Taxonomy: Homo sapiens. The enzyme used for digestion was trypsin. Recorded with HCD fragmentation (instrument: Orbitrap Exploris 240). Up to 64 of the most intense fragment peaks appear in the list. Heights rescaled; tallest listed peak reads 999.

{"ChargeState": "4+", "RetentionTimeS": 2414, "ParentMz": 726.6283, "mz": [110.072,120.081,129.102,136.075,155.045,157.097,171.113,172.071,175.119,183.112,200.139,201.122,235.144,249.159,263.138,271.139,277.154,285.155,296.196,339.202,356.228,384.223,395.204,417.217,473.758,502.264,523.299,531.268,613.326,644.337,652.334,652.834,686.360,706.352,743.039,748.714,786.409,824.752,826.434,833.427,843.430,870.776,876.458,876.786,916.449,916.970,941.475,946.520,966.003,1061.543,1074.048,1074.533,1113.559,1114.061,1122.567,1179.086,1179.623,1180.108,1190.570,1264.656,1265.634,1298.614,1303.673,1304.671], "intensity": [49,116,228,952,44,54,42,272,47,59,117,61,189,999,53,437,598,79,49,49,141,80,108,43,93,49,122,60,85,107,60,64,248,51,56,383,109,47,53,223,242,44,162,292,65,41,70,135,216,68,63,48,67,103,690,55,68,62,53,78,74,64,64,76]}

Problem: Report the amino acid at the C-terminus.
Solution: R, that is, arginine.

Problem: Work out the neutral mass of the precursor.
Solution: Applying (m/z − 1.00728) × 4 yields 2902.484 Da.

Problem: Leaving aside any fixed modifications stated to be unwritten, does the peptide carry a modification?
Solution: No, none.

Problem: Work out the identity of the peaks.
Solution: 175.119 = y1 | 395.204 = y3 | 523.299 = y4 | 686.360 = y5 | 833.427 = y6 | 417.217 = y6 2+ | 946.520 = y7 | 473.758 = y7 2+ | 1061.543 = y8 | 531.268 = y8 2+ | 1190.570 = y9 | 1303.673 = y10 | 652.334 = y10 2+ | 966.003 = y15 2+ | 644.337 = y15 3+ | 1074.048 = y17 2+ | 1122.567 = y18 2+ | 748.714 = y18 3+ | 786.409 = y19 3+ | 1264.656 = y21 2+ | 843.430 = y21 3+ | 876.458 = y22 3+ | 277.154 = b2 | 1113.559 = y18-H2O 2+ | 1114.061 = y18-NH3 2+ | 249.159 = a2 | 129.102 = int. VG-CO | 157.097 = int. VG | 172.071 = int. GN | 235.144 = int. YV-CO | 263.138 = int. YV | 271.139 = int. VGN | 285.155 = int. GNL | 384.223 = int. VGNL | 120.081 = immonium F | 136.075 = immonium Y | 652.834 = y10 2+ isotope | 876.786 = y22 3+ isotope | 1304.671 = y10 isotope

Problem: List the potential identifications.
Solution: IYVGNLPTDVREKDLEDLFYKYGR, probability 99%

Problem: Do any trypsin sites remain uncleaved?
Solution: It contains 3, located after R11, K13 and K21.

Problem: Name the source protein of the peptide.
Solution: Serine/arginine-rich splicing factor 9 (SRSF9, Q13242), residues 16 to 39.

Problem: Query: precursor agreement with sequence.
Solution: Calculated m/z 726.6289 implies an error of -0.8 ppm.